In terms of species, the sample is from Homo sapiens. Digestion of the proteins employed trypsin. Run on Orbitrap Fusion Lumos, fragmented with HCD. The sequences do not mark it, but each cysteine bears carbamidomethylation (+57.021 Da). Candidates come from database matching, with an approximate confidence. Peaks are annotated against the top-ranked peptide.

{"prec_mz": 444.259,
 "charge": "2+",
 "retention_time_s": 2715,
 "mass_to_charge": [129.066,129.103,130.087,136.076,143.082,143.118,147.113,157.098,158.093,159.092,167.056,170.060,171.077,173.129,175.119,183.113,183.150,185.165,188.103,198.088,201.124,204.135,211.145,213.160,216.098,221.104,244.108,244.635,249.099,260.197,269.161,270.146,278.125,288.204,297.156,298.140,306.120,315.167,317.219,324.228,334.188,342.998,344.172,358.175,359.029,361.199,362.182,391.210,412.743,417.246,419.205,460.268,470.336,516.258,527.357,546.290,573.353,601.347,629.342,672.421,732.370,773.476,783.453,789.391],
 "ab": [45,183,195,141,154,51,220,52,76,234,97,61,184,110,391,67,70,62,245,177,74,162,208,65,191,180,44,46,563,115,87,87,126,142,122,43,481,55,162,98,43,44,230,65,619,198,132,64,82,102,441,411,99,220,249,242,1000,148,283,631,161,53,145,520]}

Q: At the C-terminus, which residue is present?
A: The residue is arginine (R).

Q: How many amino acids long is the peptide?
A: A total of 7 residues.

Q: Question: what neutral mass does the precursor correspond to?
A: Neutral mass: 886.503 Da; formula: (m/z − 1.00728) × 2.

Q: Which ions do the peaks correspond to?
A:
573.35,y4
672.42,y5
460.27,y3
175.12,y1
188.10,a2
159.09,W immonium
344.17,y2-17
361.20,y2
216.10,b2
198.09,b2-18
297.16,b3-18
158.09,y1-17
315.17,b3
773.48,y6
298.14,b3-17

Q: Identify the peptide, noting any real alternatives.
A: NTVLVWR (almost certain)

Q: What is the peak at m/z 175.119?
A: m/z 175.119 corresponds to y1, i.e. the last residue (R), charge 1+.